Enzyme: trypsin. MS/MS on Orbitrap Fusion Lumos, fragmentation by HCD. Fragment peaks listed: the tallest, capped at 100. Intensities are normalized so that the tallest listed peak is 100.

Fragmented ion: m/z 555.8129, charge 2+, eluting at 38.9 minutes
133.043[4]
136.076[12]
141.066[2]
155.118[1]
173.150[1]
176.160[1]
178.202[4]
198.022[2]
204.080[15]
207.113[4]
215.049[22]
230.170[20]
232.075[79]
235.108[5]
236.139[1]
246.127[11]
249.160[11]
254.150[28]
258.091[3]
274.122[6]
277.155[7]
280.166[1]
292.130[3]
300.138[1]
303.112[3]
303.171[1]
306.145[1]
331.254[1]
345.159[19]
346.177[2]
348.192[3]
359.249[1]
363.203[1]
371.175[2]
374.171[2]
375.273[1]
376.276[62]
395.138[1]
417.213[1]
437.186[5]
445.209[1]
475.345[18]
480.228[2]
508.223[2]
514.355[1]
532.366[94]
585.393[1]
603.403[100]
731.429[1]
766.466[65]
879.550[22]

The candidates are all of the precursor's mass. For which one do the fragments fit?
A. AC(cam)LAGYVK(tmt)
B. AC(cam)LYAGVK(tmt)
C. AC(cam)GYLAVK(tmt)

B, sequence AC(cam)LYAGVK(tmt).

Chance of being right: 0.99
Peak assignments:
- 133.04: Imm-C(cam)
- 136.08: Imm-Y
- 204.08: a2+
- 207.11: YA-CO internal
- 230.17: intact tag
- 232.08: b2+
- 235.11: YA internal
- 246.13: C(cam)L-CO internal
- 249.16: LY-CO internal
- 274.12: C(cam)L internal
- 277.16: LY internal
- 292.13: YAG internal
- 345.16: b3+
- 348.19: LYA internal
- 359.25: y1-NH3+
- 376.28: y1+
- 437.19: C(cam)LY internal
- 475.35: y2+
- 480.23: a4+
- 508.22: b4+
- 514.36: y3-H2O+
- 532.37: y3+
- 585.39: y4-H2O+
- 603.40: y4+
- 766.47: y5+
- 879.55: y6+